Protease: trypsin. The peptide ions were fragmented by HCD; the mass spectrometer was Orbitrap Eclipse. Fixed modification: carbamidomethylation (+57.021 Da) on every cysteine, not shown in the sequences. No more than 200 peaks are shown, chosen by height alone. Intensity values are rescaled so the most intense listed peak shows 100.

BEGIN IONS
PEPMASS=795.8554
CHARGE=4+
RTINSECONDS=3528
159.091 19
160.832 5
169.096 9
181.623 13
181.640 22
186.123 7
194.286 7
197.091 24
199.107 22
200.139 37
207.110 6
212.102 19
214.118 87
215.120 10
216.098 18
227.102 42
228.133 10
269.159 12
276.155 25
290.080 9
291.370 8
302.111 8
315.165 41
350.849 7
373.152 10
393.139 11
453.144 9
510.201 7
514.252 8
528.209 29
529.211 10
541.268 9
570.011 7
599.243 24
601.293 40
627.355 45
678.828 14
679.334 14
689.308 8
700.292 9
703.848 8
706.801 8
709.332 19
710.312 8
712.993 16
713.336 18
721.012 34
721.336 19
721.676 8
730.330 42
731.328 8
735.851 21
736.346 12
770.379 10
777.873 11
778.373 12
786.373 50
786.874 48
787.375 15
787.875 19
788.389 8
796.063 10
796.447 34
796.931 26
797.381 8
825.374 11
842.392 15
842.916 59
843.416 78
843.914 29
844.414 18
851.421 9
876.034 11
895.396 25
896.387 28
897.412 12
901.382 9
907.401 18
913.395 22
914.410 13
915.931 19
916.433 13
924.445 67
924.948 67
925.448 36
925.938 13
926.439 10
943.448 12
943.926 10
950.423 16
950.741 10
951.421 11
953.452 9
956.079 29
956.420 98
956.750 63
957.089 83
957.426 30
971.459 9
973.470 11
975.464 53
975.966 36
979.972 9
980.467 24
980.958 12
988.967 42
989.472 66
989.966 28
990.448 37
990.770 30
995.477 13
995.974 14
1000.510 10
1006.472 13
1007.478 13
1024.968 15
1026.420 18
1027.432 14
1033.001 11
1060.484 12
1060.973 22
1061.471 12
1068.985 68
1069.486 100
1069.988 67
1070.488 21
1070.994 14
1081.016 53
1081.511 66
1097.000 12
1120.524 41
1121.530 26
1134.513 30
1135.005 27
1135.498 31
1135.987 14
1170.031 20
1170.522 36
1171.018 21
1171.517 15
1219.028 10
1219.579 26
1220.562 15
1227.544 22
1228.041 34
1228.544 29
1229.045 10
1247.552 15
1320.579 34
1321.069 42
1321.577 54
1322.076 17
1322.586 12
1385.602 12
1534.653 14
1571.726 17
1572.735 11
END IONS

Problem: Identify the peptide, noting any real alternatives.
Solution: {"VNTPEWDAMCEYLTNHVNYLESTHKE": "firm"}

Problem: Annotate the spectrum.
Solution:
  159.091 imm W
  186.123 a2
  197.091 b2-NH3
  199.107 int. TP
  207.110 y3²⁺
  214.118 b2
  215.120 b2 13C
  216.098 int. NT
  227.102 int. PE
  276.155 y2
  290.080 int. CE
  302.111 int. WD
  315.165 b3
  373.152 int. WDA
  453.144 int. CEY
  514.252 y4
  528.209 int. PEWD
  529.211 int. PEWD 13C
  541.268 b5
  599.243 int. PEWDA
  601.293 y5
  678.828 y11²⁺
  679.334 y11²⁺ 13C
  709.332 b6-H2O
  710.312 b6-NH3
  712.993 y17³⁺
  730.330 y6
  731.328 y6 13C
  735.851 y12²⁺
  777.873 y13-NH3²⁺
  778.373 y13-NH3²⁺ 13C
  786.373 y13²⁺
  786.874 y13²⁺ 13C
  787.375 y13²⁺ 13C2
  787.875 y13²⁺ 13C3
  842.916 y14²⁺
  843.416 y7
  844.414 y7 13C
  895.396 b8-H2O
  896.387 b8-NH3
  913.395 b8
  915.931 y15-NH3²⁺
  916.433 y15-NH3²⁺ 13C
  924.445 y15²⁺
  924.948 y15²⁺ 13C
  925.448 y15²⁺ 13C2
  956.079 y23³⁺
  979.972 y16-H2O²⁺
  980.467 y16-NH3²⁺
  988.967 y16²⁺
  989.472 y8-NH3
  1006.472 y8
  1007.478 y8 13C
  1026.420 b9-H2O
  1027.432 b9-H2O 13C
  1060.484 y17-NH3²⁺
  1068.985 y17²⁺
  1069.486 y17²⁺ 13C
  1069.988 y17²⁺ 13C2
  1070.488 y17²⁺ 13C3
  1120.524 y9
  1121.530 y9 13C
  1134.513 y18²⁺
  1135.005 y18²⁺ 13C
  1135.498 y18²⁺ 13C2
  1170.031 y19²⁺
  1219.028 y20-NH3²⁺
  1219.579 y10
  1227.544 y20²⁺
  1228.041 y20²⁺ 13C
  1228.544 y20²⁺ 13C2
  1229.045 y20²⁺ 13C3
  1320.579 y21²⁺
  1571.726 y13
  1572.735 y13 13C

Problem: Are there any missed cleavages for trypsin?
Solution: No cut occurred after K25, so the count is 1.

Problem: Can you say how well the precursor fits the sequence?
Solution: The calculated m/z is 795.8564, so the error is -1.2 ppm.